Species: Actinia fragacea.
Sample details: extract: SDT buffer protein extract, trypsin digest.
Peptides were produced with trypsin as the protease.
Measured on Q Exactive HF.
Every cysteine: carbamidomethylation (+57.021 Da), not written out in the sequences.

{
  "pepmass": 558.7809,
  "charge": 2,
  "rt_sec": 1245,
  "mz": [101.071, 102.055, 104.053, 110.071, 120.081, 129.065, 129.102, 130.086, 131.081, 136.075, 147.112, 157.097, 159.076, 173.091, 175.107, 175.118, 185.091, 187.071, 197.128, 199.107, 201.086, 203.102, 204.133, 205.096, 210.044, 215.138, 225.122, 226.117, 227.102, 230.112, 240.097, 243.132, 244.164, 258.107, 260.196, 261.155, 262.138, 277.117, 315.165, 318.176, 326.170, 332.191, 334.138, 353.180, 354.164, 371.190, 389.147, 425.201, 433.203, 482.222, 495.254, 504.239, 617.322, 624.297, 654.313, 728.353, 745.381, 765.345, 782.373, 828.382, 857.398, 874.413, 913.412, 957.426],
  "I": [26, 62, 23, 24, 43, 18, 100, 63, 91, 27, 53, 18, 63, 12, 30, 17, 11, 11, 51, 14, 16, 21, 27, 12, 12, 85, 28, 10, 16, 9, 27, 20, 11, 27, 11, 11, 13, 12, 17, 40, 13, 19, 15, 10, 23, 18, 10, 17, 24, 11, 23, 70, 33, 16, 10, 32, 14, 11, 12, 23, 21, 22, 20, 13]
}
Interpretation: ELEQIADGNK
Confidence: 0.99
Runners-up: none
Mods: none; Monoisotopic mass: 1115.5459 Da; Precursor error: +1.2 ppm; Share of listed intensity explained: 45%; Bonds covered: 8 of 9; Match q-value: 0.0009; Order not fixed by the main ion series: E1-L2
Ions assigned:
101.07  immonium Q
102.06  a1
129.10  y1-H2O
130.09  y1-NH3
147.11  y1
215.14  a2
225.12  b2-H2O
243.13  b2
261.16  y2
318.18  y3
353.18  internal-LEQ-H2O
354.16  b3-H2O
371.19  internal-LEQ
433.20  y4
482.22  b4-H2O
504.24  y5
617.32  y6
728.35  y7-NH3
745.38  y7
857.40  y8-NH3